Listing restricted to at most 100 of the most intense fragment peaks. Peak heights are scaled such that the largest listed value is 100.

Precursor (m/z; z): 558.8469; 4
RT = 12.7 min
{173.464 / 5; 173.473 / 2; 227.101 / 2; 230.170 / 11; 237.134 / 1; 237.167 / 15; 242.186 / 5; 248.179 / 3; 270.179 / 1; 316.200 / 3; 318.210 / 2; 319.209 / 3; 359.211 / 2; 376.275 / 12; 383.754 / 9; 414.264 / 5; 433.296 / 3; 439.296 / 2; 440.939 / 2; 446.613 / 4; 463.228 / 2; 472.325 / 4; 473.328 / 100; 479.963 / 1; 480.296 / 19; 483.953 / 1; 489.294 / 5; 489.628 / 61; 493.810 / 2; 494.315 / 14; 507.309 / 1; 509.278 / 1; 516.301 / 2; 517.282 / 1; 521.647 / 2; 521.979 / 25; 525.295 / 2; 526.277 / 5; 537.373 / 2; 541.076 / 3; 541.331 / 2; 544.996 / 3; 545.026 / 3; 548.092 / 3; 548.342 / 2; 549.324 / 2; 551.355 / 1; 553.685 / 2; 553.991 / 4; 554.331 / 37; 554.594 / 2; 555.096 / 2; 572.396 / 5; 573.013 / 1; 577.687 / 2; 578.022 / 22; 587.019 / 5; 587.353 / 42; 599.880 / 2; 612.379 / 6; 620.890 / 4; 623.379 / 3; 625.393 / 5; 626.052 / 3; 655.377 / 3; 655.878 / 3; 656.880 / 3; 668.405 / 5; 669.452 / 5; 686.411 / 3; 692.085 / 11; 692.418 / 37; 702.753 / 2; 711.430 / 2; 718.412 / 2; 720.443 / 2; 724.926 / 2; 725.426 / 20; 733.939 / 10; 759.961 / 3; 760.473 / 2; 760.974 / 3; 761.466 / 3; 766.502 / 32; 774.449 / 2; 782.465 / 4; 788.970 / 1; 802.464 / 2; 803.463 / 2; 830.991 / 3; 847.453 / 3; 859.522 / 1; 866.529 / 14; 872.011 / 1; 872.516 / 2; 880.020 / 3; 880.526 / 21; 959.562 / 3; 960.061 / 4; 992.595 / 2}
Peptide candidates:
- [+229.1629]-EGTIK[+229.1629]PRPEPPVPK[+229.1629] [99%]
Modifications: a TMT 6/10/11-plex tag on the N-terminus, a TMT 6/10/11-plex tag on K5 and a TMT 6/10/11-plex tag on K14
Calculated mass: 2231.3610 Da
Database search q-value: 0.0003
Species: Chaetomium thermophilum
Residues whose order the peaks leave open: G2-T3, I4-K5, P6-R7
Identified fragments: 227.10 = internal-PE | 230.17 = intact tag | 237.17 = y2^2+ | 359.21 = b1 | 376.28 = y1 | 383.75 = y5^2+ | 414.26 = b7^3+ | 446.61 = b8^3+ | 473.33 = y2 | 489.63 = b9^3+ | 494.32 = b5^2+ | 517.28 = b3 | 521.98 = b10^3+ | 554.33 = b11^3+ | 554.59 = parent-17^4+ | 572.40 = y3 | 587.35 = b12^3+ | 612.38 = b7-17^2+ | 620.89 = b7^2+ | 623.38 = y9^2+ | 625.39 = y13^3+ | 669.45 = y4 | 725.43 = b9-17^2+ | 733.94 = b9^2+ | 766.50 = y5 | 782.47 = b10^2+ | 830.99 = b11^2+ | 872.01 = b12-17^2+ | 872.52 = b12-17^2+ M+1 | 880.53 = b12^2+ | 992.60 = y7

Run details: Origin (species): Thermochaetoides thermophila. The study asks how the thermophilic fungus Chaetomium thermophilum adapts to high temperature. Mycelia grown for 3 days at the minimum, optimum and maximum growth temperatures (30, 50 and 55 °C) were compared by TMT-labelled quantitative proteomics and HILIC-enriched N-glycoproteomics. Proteolytic enzyme: trypsin. Data were collected with HCD fragmentation on Q Exactive Plus.